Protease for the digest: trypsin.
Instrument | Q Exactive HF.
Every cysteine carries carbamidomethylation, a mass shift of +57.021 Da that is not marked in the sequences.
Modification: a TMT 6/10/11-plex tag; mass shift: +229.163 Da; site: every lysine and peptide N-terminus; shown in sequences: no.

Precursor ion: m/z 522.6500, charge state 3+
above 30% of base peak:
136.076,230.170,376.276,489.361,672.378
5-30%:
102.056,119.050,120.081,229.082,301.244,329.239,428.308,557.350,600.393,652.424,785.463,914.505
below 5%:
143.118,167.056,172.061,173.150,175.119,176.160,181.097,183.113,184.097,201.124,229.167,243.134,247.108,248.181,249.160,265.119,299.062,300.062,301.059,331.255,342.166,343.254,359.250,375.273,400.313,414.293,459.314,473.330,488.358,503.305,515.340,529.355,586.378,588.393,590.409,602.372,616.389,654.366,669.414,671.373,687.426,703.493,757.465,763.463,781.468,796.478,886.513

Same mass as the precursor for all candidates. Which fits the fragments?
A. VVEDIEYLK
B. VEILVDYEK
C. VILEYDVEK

A; VVEDIEYLK.

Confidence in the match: probable
Peak assignments:
| m/z | ion |
|---|---|
| 376.276 | y1 |
| 489.361 | y2 |
| 652.424 | y3 |
| 781.468 | y4 |
| 329.239 | b1 |
| 428.308 | b2 |
| 557.350 | b3 |
| 672.378 | b4 |
| 785.463 | b5 |
| 914.505 | b6 |
| 359.250 | y1-NH3 |
| 763.463 | y4-H2O |
| 654.366 | b4-H2O |
| 301.244 | a1 |
| 400.313 | a2 |
| 529.355 | a3 |
| 757.465 | a5 |
| 886.513 | a6 |
| 243.134 | internal IE |
| 102.056 | Imm-E |
| 136.076 | Imm-Y |
| 230.170 | whole tag |